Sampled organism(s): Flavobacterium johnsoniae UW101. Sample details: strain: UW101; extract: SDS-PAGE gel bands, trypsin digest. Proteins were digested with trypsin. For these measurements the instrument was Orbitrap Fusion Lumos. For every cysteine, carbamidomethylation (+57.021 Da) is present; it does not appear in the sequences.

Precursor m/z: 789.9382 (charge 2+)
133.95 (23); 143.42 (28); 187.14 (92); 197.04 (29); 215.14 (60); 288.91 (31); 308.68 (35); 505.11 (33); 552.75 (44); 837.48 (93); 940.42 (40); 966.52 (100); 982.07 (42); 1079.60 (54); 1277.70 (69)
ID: TLSPTIESIIVSYR
Probability: 90%
Elemental formula: C71H119N17O23
Monoisotopic mass: 1577.8665 Da
Error: -2.9 ppm
Intensity explained: 61%
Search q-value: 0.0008
Protein match: Sodium/calcium exchanger membrane region (Fjoh_3860, A5FD43)
Location: 231-244
Protein's organism: Flavobacterium johnsoniae
Observed mass: 1577.862 Da
Assignments: 837.48 y7 | 966.52 y8 | 1079.60 y9 | 1277.70 y11 | 215.14 b2 | 187.14 a2